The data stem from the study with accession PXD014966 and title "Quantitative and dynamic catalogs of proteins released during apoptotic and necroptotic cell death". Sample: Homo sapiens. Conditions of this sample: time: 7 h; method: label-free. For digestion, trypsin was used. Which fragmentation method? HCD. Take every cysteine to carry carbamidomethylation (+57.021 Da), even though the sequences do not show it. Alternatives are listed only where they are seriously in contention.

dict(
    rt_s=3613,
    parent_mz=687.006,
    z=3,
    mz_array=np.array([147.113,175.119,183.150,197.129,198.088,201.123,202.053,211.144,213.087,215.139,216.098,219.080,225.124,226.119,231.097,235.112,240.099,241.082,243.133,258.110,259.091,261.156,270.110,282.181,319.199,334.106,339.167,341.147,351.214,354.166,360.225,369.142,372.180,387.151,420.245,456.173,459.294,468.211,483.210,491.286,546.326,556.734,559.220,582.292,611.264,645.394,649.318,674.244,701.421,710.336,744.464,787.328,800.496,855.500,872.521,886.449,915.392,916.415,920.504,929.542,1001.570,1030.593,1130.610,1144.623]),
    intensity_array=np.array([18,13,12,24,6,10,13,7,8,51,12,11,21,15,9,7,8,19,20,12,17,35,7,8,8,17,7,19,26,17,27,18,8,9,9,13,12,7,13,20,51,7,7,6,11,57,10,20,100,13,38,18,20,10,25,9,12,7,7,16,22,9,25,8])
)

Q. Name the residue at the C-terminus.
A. Residue: lysine (K).

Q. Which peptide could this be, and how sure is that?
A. AM[Oxidation]DPQDLQNTEVPIATTAK (99%)

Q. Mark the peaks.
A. 147.113 y1, 319.199 y3, 420.245 y4, 491.286 y5, 701.421 y7, 351.214 y7^2, 800.496 y8, 929.542 y9, 1030.593 y10, 1144.623 y11, 219.080 b2, 334.106 b3, 559.220 b5, 674.244 b6, 787.328 b7, 915.392 b8, 201.123 y2-NH3, 270.110 b3-CH4SO, 282.181 int(PIA), 341.147 int(DPQ), 456.173 int(DPQD), 582.292 int(PQDLQ)

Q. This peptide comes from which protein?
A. Rab3 GTPase-activating protein non-catalytic subunit (RAB3GAP2, Q9H2M9), residues 1341 to 1359.

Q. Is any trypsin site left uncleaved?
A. Zero missed sites.

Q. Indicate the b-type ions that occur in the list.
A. b2, b3, b5, b6, b7 and b8.